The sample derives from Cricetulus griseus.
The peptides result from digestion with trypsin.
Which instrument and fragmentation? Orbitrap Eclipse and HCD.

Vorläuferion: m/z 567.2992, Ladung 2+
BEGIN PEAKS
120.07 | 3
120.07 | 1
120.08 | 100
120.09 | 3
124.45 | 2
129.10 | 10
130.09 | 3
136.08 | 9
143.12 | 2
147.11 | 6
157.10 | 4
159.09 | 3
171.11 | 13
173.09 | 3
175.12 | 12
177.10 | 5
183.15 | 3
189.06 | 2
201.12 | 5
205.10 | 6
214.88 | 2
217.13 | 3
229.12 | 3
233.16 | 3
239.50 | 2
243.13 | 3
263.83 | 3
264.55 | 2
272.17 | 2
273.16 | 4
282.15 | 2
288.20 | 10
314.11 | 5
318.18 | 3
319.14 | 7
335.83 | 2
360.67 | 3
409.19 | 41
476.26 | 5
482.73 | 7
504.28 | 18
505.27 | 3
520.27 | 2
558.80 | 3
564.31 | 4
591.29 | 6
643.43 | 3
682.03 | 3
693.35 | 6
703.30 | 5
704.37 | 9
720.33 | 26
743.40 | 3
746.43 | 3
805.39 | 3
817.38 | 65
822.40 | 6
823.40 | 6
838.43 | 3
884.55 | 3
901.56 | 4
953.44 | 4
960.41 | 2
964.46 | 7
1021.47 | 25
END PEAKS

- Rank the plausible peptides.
  GVRYDEPLGK
P(correct): 95%

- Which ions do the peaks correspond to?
  129.10 a_2, 130.09 y_1-NH3, 136.08 imm(Y), 147.11 y_1, 157.10 b_2, 409.19 b_7^2, 476.26 b_4, 591.29 b_5, 703.30 b_6-NH3, 720.33 b_6, 817.38 b_7

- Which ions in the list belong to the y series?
  y1.

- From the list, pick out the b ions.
  b2, b4, b5, b6 and b7.

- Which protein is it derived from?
  Tubulin-folding cofactor B (Tbcb, A0A9J7GNU9), residues 194 to 203; the same sequence is also encoded elsewhere (other genes: 3).